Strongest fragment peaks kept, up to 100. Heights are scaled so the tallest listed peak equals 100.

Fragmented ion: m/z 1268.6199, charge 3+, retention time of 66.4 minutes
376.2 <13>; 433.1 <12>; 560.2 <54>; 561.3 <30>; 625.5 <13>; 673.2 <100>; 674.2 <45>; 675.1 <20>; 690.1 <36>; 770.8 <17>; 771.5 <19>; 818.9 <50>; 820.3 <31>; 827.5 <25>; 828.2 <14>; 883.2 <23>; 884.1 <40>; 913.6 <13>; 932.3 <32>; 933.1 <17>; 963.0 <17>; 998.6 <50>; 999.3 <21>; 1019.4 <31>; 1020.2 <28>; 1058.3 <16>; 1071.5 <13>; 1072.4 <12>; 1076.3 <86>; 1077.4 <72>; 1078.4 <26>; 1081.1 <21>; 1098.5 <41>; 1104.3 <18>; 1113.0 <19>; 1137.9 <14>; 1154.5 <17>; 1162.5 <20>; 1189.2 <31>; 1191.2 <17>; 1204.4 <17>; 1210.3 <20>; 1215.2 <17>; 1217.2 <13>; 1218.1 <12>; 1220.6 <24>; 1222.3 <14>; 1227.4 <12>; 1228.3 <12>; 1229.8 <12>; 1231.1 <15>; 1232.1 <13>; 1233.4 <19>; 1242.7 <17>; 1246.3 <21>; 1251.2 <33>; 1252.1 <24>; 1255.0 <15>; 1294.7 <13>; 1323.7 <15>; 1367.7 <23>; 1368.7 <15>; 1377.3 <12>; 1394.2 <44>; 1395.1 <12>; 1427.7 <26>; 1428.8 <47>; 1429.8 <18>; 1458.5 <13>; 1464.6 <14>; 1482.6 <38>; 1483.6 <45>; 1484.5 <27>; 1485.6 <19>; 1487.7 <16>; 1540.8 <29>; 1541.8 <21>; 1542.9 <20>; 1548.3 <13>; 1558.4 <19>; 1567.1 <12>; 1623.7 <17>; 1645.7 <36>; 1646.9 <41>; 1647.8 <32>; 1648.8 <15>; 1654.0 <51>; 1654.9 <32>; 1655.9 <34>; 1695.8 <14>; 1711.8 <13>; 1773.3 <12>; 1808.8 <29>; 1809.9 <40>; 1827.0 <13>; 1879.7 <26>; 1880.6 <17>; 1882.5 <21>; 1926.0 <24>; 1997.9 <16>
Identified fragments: 433.1 (y_3), 690.1 (y_5), 818.9 (y_6), 932.3 (y_7), 1019.4 (y_8), 1076.3 (y_9), 1204.4 (y_10), 1482.6 (y_12), 1645.7 (y_13), 1879.7 (y_15), 1189.2 (y_20²⁺), 560.2 (b_3), 673.2 (b_4), 883.2 (b_6), 1098.5 (b_8), 1227.4 (b_9), 1427.7 (b_11), 1540.8 (b_12), 1654.0 (b_13), 913.6 (b_15²⁺), 963.0 (b_16²⁺), 998.6 (b_17²⁺), 1058.3 (y_9-H2O), 1464.6 (y_12-H2O), 1808.8 (y_14 or b_15-NH3), 674.2 (b_4 isotope), 933.1 (y_7 isotope), 1077.4 (y_9 isotope), 1541.8 (b_12 isotope), 1646.9 (y_13 isotope), 1654.9 (b_13 isotope), 1880.6 (y_15 isotope)
Call: (tmt)-C(cam)GILPISQESLLLGDVAYYDYQGSLEEQEER - 99%
Modified residues: a TMT 6/10/11-plex tag on the N-terminus and carbamidomethylation on C1 | Calculated monoisotopic mass: 3802.8450 Da | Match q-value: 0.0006 | From protein: Gamma-adducin (ADD3, Q9UEY8) | Species: Homo sapiens | Stretches of unproven order: C1-I3, P5-I6, S7-Q8, S10-L11, G14-D15, D20-Y21, E27-Q28, E29-R31

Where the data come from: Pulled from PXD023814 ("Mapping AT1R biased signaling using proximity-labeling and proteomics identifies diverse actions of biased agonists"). The sample originates from Homo sapiens. Recorded for this sample: material: cells (streptavidin-enriched proximity-labeled proteins); genotype: doxycycline-inducible AT1R-APEX overexpression; extract: biotin-streptavidin enrichment; method: TMT multiplexed labeling, Orbitrap. Proteolytic enzyme: trypsin. Fragmentation = CID. Fragment tolerance: 0.5 m/z.